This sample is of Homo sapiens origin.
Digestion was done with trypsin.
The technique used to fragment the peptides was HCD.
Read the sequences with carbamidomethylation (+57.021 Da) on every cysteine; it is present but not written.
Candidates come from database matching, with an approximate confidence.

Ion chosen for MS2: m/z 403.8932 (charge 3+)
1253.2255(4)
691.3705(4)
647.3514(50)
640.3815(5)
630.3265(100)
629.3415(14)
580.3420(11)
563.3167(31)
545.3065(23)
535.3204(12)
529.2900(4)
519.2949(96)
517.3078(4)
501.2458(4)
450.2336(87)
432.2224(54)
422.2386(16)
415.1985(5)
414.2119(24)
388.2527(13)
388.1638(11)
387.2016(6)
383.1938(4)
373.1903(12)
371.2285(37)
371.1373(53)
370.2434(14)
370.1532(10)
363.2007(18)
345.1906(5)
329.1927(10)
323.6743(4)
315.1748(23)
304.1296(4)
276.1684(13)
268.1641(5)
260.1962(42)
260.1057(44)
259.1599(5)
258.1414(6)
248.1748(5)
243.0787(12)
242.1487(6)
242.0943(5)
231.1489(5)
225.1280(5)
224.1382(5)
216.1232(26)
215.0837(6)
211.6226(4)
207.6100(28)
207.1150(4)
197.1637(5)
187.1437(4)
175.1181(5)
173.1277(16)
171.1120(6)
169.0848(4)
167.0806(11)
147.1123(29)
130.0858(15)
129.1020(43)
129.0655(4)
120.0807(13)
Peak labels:
120.0807: imm(F)
129.1020: y1-H2O
130.0858: y1-NH3
147.1123: y1
242.1487: internal-IQ
248.1748: a2
260.1057: internal-QM
260.1962: y2
276.1684: b2
345.1906: b3-H2O
363.2007: b3
370.2434: y3-H2O
371.2285: y3-NH3
373.1903: internal-IQM
388.1638: internal-QMQ
388.2527: y3
422.2386: a4
432.2224: b4-H2O
450.2336: b4
501.2458: internal-IQMQ
519.2949: y4
535.3204: a5
545.3065: b5-H2O
563.3167: b5
630.3265: y5-NH3
647.3514: y5
691.3705: b6
Hits:
  KFSSIQMQLK	0.99
Mods: none; Calculated mass: 1208.6587 Da; Explained intensity: 69%; Stretches of unproven order: K1-F2